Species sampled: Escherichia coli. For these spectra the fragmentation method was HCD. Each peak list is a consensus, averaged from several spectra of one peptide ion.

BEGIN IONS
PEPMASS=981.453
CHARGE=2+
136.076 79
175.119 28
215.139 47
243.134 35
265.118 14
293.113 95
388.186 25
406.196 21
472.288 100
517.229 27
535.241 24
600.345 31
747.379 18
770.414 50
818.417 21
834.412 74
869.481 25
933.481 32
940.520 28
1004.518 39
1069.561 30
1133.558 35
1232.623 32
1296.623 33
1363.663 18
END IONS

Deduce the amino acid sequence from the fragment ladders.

With a charge of 2+, the precursor at m/z 981.453 amounts to 1960.891 Da as a neutral molecule.

y fragments, read from the C-terminus, starting with one water and one proton (19.018):
y1 175.119: +156.101 = R
y(n) 472.288: +297.169 = a stretch that the mass alone does not identify
y(n) 600.345: +128.057 = Q
y(n) 747.379: +147.034 = M(+15.99)
y(n) 834.412: +87.033 = S
y(n) 933.481: +99.069 = V
y(n) 1004.518: +71.037 = A
y(n) 1133.558: +129.040 = E
y(n) 1296.623: +163.065 = Y
End of the y ladder to MH+: 665.28 = a stretch that the mass alone does not identify

The b-ion series, read from the N-terminus, with a start of 1.007 (one proton):
b2 243.134: +242.127 = a gap (could be E + L/I, or K + N, in either order)
b3 406.196: +163.062 = Y
b4 535.241: +129.045 = E

From b 535.241, y 1296.623 and the neutral mass: 131.04 = M

The steps fix [gap 242.127]YEMYEAVSM[+15.9949]Q[gap 297.169]R, where a mass stands for residues that they leave open.

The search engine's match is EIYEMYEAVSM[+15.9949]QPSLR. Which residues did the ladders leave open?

242.127 = EI (calculated 242.127)
297.169 = PSL (calculated 297.169)
Its calculated mass is 1960.891 Da, and the precursor gives 1960.891.

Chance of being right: 0.99
Peak labels: 136.076 immonium Y | 175.119 y_1+ | 215.139 a_2+ | 243.134 b_2+ | 265.118 int YE-CO | 293.113 int YE | 388.186 b_3-H2O+ | 406.196 b_3+ | 472.288 y_4+ | 517.229 b_4-H2O+ | 535.241 b_4+ | 600.345 y_5+ | 747.379 y_6+ | 770.414 y_7-CH4SO+ | 834.412 y_7+ | 869.481 y_8-CH4SO+ | 933.481 y_8+ | 940.520 y_9-CH4SO+ | 1004.518 y_9+ | 1069.561 y_10-CH4SO+ | 1133.558 y_10+ | 1232.623 y_11-CH4SO+ | 1296.623 y_11+ | 1363.663 y_12-CH4SO+